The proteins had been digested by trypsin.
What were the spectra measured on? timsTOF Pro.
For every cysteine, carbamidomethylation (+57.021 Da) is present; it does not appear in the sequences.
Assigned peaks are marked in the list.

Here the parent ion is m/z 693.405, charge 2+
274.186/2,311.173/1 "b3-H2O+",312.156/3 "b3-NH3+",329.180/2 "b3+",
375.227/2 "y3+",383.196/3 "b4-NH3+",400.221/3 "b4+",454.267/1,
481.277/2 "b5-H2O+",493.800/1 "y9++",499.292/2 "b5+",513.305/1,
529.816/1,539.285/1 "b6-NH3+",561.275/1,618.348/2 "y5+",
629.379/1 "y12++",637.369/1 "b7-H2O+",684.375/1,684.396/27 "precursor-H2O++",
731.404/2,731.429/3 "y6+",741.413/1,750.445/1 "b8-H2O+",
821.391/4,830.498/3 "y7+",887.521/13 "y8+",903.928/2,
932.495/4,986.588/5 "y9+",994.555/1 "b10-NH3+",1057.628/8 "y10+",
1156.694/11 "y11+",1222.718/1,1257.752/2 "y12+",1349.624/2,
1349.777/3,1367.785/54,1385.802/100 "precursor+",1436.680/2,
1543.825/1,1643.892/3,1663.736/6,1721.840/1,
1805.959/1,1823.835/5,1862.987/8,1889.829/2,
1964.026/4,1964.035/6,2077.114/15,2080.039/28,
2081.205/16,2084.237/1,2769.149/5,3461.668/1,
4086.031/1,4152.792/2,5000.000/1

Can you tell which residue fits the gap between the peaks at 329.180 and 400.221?
Gap: 71.041 | Match: alanine (A) | Residue mass: 71.037

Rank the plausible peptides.
QTVAVGVIKDVEK (prob. 99%)

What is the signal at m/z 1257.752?
The peak at m/z 1257.752 is the ion y12+, which here means the last 12 residues (TVAVGVIKDVEK), charge 1+.

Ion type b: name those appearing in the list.
b3, b4 and b5.

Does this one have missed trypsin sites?
1 found, after K9.

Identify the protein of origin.
NAD(P)(+)--arginine ADP-ribosyltransferase (VCS650_LOCUS10650, A0A814BFS2, Adineta steineri), residues 672 to 684 (shared; other genes: 46).